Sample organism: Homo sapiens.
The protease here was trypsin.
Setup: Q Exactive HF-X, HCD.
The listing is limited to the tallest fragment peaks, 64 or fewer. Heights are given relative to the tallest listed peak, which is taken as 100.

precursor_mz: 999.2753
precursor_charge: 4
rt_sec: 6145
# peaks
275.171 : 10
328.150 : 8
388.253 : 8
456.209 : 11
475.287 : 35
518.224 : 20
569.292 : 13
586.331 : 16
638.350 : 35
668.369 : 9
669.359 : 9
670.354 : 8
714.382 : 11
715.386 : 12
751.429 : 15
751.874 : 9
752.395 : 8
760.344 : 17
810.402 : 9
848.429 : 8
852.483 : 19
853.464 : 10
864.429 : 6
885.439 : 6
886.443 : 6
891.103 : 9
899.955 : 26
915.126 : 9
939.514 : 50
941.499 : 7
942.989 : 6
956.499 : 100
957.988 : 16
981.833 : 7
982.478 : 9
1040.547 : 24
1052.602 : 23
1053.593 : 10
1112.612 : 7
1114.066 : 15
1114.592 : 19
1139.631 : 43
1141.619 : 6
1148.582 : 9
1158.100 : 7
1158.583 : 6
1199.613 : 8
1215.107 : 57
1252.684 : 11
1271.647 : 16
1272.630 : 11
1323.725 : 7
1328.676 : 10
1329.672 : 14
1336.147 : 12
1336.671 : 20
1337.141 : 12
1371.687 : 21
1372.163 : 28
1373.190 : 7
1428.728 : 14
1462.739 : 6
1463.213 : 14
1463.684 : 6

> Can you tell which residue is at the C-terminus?
It is lysine (K).

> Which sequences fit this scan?
#1 LQEELERLHAGPEPQALPAFSDLEALSLSTLYSLQK - 99%

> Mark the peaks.
y2: 275.171
y3: 388.253
y4: 475.287
y5: 638.350
y6: 751.429
y7: 852.483
y8: 939.514
y9: 1052.602
y10: 1139.631
y17 2+: 957.988
b13 2+: 751.874
b15 2+: 864.429
b16 2+: 899.955
b17 2+: 956.499
b18 3+: 670.354
b19 2+: 1040.547
b20 2+: 1114.066
b22 2+: 1215.107
b22 3+: 810.402
b23 2+: 1271.647
b24 2+: 1336.147
b24 3+: 891.103
b25 2+: 1371.687
b21-H2O 2+: 1148.582
b27-H2O 2+: 1462.739
b27-NH3 2+: 1463.213
int(PAFSD): 518.224

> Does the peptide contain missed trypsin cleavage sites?
It contains 1, located after R7.

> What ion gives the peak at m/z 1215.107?
Identity of m/z 1215.107: b22 2+ - the first 22 residues (LQEELERLHAGPEPQALPAFSD), charge 2+.

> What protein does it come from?
RING finger protein unkempt homolog (UNK, Q9C0B0), residues 713 to 748.

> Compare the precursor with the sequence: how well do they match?
Error in ppm: -0.4 (calculated m/z 999.2757).